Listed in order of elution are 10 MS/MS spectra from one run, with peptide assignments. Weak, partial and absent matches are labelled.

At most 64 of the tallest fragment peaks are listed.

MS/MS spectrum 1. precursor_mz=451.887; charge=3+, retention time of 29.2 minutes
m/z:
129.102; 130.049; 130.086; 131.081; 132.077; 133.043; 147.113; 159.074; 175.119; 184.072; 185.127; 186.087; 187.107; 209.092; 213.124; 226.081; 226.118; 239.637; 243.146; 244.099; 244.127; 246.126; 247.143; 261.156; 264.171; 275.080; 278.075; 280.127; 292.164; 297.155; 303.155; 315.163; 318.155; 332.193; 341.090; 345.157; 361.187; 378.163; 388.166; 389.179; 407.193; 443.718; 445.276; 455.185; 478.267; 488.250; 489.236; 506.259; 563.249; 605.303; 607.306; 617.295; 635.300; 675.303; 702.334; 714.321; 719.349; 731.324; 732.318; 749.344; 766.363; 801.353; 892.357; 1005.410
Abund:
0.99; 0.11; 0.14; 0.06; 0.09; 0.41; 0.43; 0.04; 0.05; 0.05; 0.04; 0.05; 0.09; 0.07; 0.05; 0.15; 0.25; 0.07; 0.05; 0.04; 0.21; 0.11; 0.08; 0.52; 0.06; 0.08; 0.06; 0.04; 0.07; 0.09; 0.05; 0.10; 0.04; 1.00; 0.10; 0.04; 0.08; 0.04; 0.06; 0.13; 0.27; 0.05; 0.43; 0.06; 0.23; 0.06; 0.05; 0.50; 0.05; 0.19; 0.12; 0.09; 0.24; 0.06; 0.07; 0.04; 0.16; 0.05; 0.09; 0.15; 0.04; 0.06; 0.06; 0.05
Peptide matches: {"KYDVENC[Carbamidomethyl]LANK": "confident, 99%"}
Calculated mass: 1352.6395 Da
Cleavages seen: 9 of 10
From protein: Alpha-2-macroglobulin (A2M, P01023)
Matched peaks:
- y1-18, 129.102
- y1-17, 130.086
- y2^2+, 131.081
- imm C(cam), 133.043
- y1, 147.113
- LA internal, 185.127
- AN internal, 186.087
- y2-18, 243.146
- y2-17, 244.127
- y2, 261.156
- a2, 264.171
- NC[Carbamidomethyl] internal, 275.080
- b2, 292.164
- y5^2+, 303.155
- y3-17, 315.163
- b5^2+, 318.155
- y3, 332.193
- C[Carbamidomethyl]LA internal, 345.157
- YDV internal, 378.163
- NC[Carbamidomethyl]L internal, 388.166
- b3-18, 389.179
- b3, 407.193
- y4, 445.276
- b7^2+, 455.185
- a4, 478.267
- b4-18, 488.250
- b4-17, 489.236
- b4, 506.259
- y5, 605.303
- a5, 607.306
- b5-18, 617.295
- b5, 635.300
- y6-17, 702.334
- y6, 719.349
- b6-18, 731.324
- b6-17, 732.318
- b6, 749.344
- b7-17, 892.357

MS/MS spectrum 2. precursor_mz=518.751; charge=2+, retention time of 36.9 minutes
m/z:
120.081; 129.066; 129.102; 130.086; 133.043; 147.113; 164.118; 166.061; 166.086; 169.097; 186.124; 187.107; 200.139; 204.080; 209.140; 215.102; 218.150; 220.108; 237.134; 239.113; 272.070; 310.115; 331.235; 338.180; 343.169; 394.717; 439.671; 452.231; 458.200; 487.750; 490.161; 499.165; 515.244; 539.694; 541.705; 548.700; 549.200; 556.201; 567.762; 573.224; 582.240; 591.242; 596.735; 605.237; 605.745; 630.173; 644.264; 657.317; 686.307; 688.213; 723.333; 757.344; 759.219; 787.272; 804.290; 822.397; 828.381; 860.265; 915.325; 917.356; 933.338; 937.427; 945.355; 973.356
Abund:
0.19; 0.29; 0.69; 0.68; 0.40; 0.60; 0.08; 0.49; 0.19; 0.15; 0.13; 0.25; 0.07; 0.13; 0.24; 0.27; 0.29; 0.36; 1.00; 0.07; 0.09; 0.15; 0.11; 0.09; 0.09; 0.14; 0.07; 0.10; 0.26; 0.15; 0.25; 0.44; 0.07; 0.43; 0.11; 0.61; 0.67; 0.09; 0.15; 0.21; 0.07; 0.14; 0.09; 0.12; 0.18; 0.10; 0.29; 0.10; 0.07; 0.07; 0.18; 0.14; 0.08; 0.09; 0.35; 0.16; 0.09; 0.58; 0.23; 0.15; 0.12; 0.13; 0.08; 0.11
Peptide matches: {"VDVGKDQEF": "likely, 70%"}
Matched peaks:
- imm F, 120.081
- y1, 166.086
- a2, 187.107
- b2, 215.102
- y6, 723.333
- y7, 822.397
- y8, 937.427

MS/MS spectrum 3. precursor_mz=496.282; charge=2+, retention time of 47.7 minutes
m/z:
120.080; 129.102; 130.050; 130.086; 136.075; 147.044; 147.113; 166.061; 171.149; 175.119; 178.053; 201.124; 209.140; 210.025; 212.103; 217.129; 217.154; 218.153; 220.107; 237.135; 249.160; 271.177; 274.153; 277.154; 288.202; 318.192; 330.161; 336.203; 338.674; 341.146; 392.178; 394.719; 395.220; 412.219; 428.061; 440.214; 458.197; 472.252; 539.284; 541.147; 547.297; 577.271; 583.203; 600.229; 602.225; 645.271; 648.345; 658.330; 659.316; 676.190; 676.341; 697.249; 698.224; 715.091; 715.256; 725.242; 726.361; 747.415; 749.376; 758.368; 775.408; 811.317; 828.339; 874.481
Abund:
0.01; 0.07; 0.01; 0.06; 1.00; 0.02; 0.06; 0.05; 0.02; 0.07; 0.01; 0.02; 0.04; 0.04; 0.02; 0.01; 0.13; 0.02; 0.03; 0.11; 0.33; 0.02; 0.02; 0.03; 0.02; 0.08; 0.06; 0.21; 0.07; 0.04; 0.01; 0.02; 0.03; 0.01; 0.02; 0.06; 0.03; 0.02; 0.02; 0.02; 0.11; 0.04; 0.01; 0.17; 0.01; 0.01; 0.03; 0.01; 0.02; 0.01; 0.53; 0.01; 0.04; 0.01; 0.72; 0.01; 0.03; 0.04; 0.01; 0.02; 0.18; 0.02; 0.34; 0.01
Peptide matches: {"HVVPNEVVV": "confident, 99%"}
Calculated mass: 990.5498 Da
Cleavages seen: 7 of 8
Matched peaks:
- a2, 209.140
- b4^2+, 217.129
- y2, 217.154
- b2, 237.135
- b5^2+, 274.153
- b3-18, 318.192
- b6-17^2+, 330.161
- b3, 336.203
- b6^2+, 338.674
- PNE internal, 341.146
- VPNE internal, 440.214
- PNEVV internal, 539.284
- b5, 547.297
- a6, 648.345
- b6-18, 658.330
- b6-17, 659.316
- b6, 676.341
- a7, 747.415
- b7, 775.408
- b8, 874.481

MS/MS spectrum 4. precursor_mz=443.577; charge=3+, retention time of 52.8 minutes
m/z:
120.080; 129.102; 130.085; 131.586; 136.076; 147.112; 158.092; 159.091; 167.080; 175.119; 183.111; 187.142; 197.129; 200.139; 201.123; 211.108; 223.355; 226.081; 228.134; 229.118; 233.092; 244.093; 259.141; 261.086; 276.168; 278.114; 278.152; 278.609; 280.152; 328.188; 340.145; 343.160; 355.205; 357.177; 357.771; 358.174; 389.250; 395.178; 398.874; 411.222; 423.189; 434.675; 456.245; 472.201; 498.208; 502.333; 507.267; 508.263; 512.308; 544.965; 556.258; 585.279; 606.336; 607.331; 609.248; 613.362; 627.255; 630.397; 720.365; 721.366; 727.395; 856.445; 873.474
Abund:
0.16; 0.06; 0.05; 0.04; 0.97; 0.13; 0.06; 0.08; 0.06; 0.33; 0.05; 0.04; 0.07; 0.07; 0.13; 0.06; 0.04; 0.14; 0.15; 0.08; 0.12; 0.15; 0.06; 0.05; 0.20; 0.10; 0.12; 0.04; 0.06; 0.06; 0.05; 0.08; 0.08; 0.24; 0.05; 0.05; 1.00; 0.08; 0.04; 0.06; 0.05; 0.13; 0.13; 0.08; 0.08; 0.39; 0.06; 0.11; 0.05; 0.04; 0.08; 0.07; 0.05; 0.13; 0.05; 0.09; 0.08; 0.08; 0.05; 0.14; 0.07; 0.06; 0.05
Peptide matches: {"INEVENQILTR": "confident, 99%"}
Calculated mass: 1327.7096 Da
Cleavages seen: 8 of 10
Matched peaks:
- y1-17, 158.092
- y1, 175.119
- a2, 200.139
- EV-28 internal, 201.123
- b2-17, 211.108
- NE-18 internal, 226.081
- b2, 228.134
- EV internal, 229.118
- NE internal, 244.093
- y2-17, 259.141
- y2, 276.168
- b3-17, 340.145
- NEV internal, 343.160
- b3, 357.177
- y3, 389.250
- b4, 456.245
- NEVE internal, 472.201
- y4, 502.333
- y5-17, 613.362
- y5, 630.397
- y7-17, 856.445
- y7, 873.474

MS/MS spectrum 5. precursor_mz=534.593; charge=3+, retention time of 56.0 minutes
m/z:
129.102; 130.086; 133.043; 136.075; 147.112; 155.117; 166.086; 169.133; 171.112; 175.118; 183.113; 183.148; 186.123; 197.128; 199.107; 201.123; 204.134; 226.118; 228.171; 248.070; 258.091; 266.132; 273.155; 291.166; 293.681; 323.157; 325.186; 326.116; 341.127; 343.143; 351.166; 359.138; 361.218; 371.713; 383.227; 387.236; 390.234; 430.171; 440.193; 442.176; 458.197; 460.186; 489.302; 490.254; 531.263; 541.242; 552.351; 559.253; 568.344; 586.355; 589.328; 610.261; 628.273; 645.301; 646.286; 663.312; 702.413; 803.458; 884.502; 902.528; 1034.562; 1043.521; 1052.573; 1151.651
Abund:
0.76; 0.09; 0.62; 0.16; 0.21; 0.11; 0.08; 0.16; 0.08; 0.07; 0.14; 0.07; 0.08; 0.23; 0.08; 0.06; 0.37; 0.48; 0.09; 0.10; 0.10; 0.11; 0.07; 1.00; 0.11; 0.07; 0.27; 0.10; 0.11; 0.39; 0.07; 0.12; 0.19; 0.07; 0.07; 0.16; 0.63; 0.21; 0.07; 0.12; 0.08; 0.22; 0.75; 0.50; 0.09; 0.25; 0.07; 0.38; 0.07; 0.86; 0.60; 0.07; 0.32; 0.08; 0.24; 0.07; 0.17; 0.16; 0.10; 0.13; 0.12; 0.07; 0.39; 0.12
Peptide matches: {"TPC[Carbamidomethyl]TVSC[Carbamidomethyl]N[Ammonia-loss]IPVVSGK": "likely, 70%"}
Matched peaks:
- y1-18, 129.102
- y1-17, 130.086
- imm C(cam), 133.043
- y1, 147.112
- PV-28 internal, 169.133
- a2, 171.112
- TV-18 internal, 183.113
- y2-18, 186.123
- PV internal, 197.128
- b2, 199.107
- TV internal, 201.123
- y2, 204.134
- SC[Carbamidomethyl] internal, 248.070
- PC[Carbamidomethyl] internal, 258.091
- y3-18, 273.155
- y3, 291.166
- y6^2+, 293.681
- b3-18, 341.127
- b3, 359.138
- PVVS internal, 383.227
- y4, 390.234
- b4-18, 442.176
- b4, 460.186
- y5, 489.302
- a5, 531.263
- b5-18, 541.242
- b5, 559.253
- y6-18, 568.344
- y6, 586.355
- b6-18, 628.273
- b6, 646.286
- y10, 1043.521

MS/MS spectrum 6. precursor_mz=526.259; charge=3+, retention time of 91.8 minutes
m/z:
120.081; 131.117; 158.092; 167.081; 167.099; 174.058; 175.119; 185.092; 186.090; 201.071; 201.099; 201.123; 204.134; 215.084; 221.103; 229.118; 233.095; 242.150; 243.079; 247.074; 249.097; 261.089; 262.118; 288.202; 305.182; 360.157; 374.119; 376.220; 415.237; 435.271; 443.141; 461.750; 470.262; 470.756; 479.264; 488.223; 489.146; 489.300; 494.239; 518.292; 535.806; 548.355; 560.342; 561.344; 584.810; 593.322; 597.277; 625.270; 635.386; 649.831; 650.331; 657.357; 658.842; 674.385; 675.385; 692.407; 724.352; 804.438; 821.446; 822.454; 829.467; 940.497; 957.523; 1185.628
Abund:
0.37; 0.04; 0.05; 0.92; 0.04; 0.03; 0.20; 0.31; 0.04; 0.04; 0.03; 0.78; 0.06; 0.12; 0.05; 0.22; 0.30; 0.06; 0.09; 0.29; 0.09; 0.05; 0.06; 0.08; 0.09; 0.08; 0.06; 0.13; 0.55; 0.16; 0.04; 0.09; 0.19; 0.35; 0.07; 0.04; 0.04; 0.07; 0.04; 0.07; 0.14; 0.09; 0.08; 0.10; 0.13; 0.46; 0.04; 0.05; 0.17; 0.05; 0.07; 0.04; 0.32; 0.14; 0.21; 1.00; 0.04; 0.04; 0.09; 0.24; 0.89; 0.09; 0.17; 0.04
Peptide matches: {"EMMDLQHGSLFLR": "confident, 99%"}
Calculated mass: 1575.7538 Da
Cleavages seen: 11 of 12
From protein: L-lactate dehydrogenase A chain (LDHA, P00338)
Matched peaks:
- imm F, 120.081
- y1-17, 158.092
- y1, 175.119
- SL internal, 201.123
- DL internal, 229.118
- a2, 233.095
- LQ internal, 242.150
- b2-18, 243.079
- MD internal, 247.074
- b2, 261.089
- y2, 288.202
- MDL internal, 360.157
- b3-18, 374.119
- y7^2+, 415.237
- y3, 435.271
- y8-18^2+, 470.262
- y8-17^2+, 470.756
- y8^2+, 479.264
- b4-18, 489.146
- y9^2+, 535.806
- y4, 548.355
- y10-17^2+, 584.810
- y10^2+, 593.322
- y5, 635.386
- y11-18^2+, 649.831
- y11-17^2+, 650.331
- y11^2+, 658.842
- y6-17, 675.385
- y6, 692.407
- y7, 829.467
- y8-17, 940.497
- y8, 957.523
- y10, 1185.628

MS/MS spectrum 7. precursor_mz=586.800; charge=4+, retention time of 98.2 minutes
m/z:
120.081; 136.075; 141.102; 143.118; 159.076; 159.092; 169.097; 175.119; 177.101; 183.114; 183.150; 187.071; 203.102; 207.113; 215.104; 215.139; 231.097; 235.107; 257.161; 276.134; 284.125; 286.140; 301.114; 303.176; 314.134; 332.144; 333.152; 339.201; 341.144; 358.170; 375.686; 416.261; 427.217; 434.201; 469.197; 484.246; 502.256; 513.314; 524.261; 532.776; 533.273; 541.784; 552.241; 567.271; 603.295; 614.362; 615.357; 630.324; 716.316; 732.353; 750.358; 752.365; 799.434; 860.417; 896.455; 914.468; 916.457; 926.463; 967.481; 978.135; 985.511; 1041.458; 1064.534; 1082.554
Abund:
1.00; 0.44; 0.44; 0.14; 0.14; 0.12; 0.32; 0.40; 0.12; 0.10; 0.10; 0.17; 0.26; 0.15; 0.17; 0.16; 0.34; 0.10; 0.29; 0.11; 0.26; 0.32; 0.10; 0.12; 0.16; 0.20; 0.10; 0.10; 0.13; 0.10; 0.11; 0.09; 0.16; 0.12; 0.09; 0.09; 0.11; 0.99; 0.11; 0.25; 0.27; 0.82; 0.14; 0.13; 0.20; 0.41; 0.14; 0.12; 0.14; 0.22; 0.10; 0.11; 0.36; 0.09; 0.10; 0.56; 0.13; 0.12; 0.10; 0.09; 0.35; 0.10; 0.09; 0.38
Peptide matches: {"TETITGFQVDAVPAN[Deamidated]GQTPIQR": "confident, 99%"}
Calculated mass: 2343.1707 Da
Cleavages seen: 12 of 21
From protein: Fibronectin (FN1, P02751)
Matched peaks:
- imm F, 120.081
- PA-28 internal, 141.102
- TG internal, 159.076
- PA internal, 169.097
- y1, 175.119
- DA internal, 187.071
- a2, 203.102
- VD internal, 215.104
- TI internal, 215.139
- b2, 231.097
- y4^2+, 257.161
- FQ internal, 276.134
- PAN[Deamidated] internal, 284.125
- VDA internal, 286.140
- N[Deamidated]GQ internal, 301.114
- y2, 303.176
- b3-18, 314.134
- b3, 332.144
- PIQ internal, 339.201
- PAN[Deamidated]G internal, 341.144
- y3, 416.261
- b4-18, 427.217
- TGFQ internal, 434.201
- y9-18^2+, 484.246
- y4, 513.314
- y10-18^2+, 532.776
- y10-17^2+, 533.273
- y10^2+, 541.784
- b6, 603.295
- y5, 614.362
- b7-18, 732.353
- y7, 799.434
- b8-18, 860.417
- y8-18, 896.455
- y8, 914.468
- y9, 985.511
- y10, 1082.554

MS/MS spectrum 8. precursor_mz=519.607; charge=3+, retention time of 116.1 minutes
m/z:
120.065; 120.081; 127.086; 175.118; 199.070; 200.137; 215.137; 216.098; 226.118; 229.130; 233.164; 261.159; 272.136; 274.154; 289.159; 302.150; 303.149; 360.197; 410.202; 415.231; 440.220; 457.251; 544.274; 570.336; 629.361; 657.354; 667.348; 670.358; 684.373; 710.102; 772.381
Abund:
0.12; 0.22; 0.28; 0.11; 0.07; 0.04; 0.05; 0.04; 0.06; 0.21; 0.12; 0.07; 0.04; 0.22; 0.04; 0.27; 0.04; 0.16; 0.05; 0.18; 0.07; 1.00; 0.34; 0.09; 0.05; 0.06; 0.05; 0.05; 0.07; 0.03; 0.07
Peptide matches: {"[Carbamidomethyl]-PFLELDTNLPANR": "likely, 75%"}
Matched peaks:
- imm F, 120.081
- a1, 127.086
- y1, 175.118
- TN internal, 216.098
- y4^2+, 229.130
- FL-28 internal, 233.164
- FL internal, 261.159
- y2-17, 272.136
- a2, 274.154
- y2, 289.159
- b2, 302.150
- y3, 360.197
- b3, 415.231
- y4-17, 440.220
- y4, 457.251
- b4, 544.274
- y5, 570.336
- a5, 629.361
- b5, 657.354
- y6-17, 667.348
- y6, 684.373
- b6, 772.381

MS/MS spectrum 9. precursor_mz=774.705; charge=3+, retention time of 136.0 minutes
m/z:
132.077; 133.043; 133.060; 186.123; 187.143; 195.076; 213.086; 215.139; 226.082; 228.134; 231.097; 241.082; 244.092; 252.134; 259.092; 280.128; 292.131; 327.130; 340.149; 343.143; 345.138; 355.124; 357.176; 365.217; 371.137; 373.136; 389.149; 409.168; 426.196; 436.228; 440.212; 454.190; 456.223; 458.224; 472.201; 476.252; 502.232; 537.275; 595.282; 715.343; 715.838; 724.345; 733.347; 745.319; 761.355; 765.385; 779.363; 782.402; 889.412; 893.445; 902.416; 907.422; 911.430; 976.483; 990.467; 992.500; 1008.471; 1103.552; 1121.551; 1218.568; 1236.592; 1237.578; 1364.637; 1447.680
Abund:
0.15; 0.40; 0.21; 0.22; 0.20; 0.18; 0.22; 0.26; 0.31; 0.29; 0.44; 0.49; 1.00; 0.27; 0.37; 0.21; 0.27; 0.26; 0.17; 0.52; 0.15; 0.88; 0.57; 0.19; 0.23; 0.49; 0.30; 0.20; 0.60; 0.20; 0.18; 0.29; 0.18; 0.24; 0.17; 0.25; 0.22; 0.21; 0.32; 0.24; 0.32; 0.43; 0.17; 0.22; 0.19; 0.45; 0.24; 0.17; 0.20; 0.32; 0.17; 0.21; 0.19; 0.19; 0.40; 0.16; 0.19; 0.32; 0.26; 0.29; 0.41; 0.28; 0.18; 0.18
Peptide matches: unknown

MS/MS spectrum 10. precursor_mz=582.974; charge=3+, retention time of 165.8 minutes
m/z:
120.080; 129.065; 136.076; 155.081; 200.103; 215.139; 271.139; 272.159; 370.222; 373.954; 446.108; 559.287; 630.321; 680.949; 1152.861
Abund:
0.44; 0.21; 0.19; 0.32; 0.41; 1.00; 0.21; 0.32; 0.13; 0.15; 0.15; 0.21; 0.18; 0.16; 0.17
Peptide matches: {"AGAAPYVQAFDSLLAGPV": "probable, 90%"}
Calculated mass: 1745.8988 Da
Cleavages seen: 6 of 17
From protein: Adenylyl cyclase-associated protein 1 (CAP1, Q01518)
Matched peaks:
- imm F, 120.080
- b2, 129.065
- imm Y, 136.076
- GP internal, 155.081
- b3, 200.103
- y2, 215.139
- b4, 271.139
- y3, 272.159
- PYVQA internal, 559.287
- b7, 630.321

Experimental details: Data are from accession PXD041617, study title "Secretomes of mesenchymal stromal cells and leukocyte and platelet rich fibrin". This sample is of Homo sapiens origin. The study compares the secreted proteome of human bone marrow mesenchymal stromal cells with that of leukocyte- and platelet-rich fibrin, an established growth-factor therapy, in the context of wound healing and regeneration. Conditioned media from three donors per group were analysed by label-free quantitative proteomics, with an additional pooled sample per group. Experimental condition: material: L-PRF conditioned medium; extract: conditioned medium, 3 kDa ultrafiltration. Digestion of the proteins employed trypsin. Instrument: LTQ Orbitrap Elite (fragmentation by HCD).